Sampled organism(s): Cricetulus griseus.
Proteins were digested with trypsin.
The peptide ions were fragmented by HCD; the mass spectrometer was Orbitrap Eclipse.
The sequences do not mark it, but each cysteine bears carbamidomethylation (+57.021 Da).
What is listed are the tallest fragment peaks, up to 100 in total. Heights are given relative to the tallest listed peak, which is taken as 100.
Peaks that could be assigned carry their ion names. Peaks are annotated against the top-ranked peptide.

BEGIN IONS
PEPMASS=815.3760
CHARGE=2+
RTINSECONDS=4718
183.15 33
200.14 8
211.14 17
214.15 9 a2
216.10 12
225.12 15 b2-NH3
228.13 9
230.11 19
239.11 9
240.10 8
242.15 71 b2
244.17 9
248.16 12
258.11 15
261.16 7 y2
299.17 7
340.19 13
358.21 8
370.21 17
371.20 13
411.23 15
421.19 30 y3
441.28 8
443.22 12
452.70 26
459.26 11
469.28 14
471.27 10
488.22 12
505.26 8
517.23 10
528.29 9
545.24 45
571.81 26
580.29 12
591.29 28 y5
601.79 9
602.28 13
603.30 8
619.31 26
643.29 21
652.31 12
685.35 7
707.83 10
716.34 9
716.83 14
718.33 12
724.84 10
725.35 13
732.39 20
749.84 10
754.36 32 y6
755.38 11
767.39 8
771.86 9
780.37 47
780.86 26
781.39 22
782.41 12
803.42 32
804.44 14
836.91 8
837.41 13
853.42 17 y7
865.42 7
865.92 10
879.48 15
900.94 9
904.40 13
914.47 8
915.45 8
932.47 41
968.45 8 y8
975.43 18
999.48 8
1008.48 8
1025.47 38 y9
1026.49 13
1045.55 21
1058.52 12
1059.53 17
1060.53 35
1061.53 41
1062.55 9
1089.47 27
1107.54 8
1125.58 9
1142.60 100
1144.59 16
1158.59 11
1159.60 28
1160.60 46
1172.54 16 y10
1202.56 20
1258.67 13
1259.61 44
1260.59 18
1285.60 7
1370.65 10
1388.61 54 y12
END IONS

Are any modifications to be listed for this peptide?
No modifications to list.

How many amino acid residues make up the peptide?
It has 14 residues.

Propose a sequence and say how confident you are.
IQESFGDVYGICNK
Confidence in the match: firm
Likely also present: HTHVQDGEAGGITQQIGATNVPLEAINEQTK, 4+, precursor 814.91. Ions: b2 239.11, y2 248.16, y4 505.26, b5 603.30, y5 619.31, b6 718.33, y6 732.39, y7 803.42, y8 932.47, b9 975.43, y9 1045.55, b11 1089.47, y10 1142.60